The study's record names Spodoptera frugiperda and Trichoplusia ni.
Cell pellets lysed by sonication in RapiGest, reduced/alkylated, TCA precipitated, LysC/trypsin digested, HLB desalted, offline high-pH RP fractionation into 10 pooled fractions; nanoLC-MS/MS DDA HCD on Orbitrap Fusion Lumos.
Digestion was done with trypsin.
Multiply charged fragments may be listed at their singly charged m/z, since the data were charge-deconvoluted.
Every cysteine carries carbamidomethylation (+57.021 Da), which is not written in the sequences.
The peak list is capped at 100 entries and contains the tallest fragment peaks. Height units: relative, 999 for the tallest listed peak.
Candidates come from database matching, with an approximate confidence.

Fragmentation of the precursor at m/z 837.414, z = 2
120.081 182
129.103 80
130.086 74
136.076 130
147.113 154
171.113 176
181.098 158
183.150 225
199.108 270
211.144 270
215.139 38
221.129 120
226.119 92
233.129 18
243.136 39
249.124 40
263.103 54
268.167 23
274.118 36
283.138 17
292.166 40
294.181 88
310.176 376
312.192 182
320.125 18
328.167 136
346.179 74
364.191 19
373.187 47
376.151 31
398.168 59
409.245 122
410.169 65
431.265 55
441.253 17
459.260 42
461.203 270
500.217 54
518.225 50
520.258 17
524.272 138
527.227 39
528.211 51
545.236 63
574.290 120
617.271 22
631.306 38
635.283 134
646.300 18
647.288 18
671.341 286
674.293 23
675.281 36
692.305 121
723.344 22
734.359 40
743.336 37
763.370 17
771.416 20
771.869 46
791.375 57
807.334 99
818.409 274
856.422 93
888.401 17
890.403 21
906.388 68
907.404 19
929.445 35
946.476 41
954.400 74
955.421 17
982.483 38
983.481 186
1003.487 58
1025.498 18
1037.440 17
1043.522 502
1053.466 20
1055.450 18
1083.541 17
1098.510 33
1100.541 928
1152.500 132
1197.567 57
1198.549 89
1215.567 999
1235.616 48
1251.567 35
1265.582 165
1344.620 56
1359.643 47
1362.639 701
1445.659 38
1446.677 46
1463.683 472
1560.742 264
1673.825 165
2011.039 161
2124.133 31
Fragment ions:
- 147.113: y1 +K
- 310.176: y2 +Y
- 409.245: y3 +V
- 524.272: y4 +D
- 671.341: y5 +F
- 818.409: y6 +F
- 946.476: y7 +Q
- 1043.522: y8 +P
- 1100.541: y9 +G
- 1215.567: y10 +N(+0.98)
- 1362.639: y11 +F
- 1463.683: y12 +T
- 1560.742: y13 +P
- 211.144: b2 +LP
- 312.192: b3 +T
- 459.260: b4 +F
- 574.290: b5 +N(+0.98)
- 631.306: b6 +G
- 856.422: b8 +PQ
- 1003.487: b9 +F
- 1265.582: b11 +FD
- 129.103: y1-18
- 130.086: y1-17
- 292.166: y2-18
- 929.445: y7-17
- 1197.567: y10-18
- 1198.549: y10-17
- 1344.620: y11-18
- 723.344: y12-18^2
- 771.869: y13-18^2
- 294.181: b3-18
- 441.253: b4-18
- 183.150: a2
- 431.265: a4
- 1673.825: precursor
- 171.113: int PT-28
- 181.098: int PT-18
- 199.108: int PT
- 221.129: int TF-28
- 226.119: int PQ
- 249.124: int TF
- 263.103: int FN(+0.98)
- 283.138: int GPQ
- 320.125: int FN(+0.98)G
- 328.167: int PTF-18
- 346.179: int PTF
- 373.187: int PQF
- 398.168: int N(+0.98)GPQ
- 410.169: int FFD
- 461.203: int PTFN(+0.98)
- 518.225: int PTFN(+0.98)G
- 520.258: int PQFF
- 635.283: int PQFFD
- 120.081: immonium F
- 136.076: immonium Y
Suggested sequence: LPTFN(+0.98)GPQFFDVYK
Probability correct: 0.99
Chemical formula: C82H112N16O22 | Monoisotopic mass: 1672.8137 Da | Matched intensity: 82% | Source protein: Uncharacterized protein LOC113503382 (LOC113503382, A0A7E5WK78) | Location: 14-27 | Protein's organism: Trichoplusia ni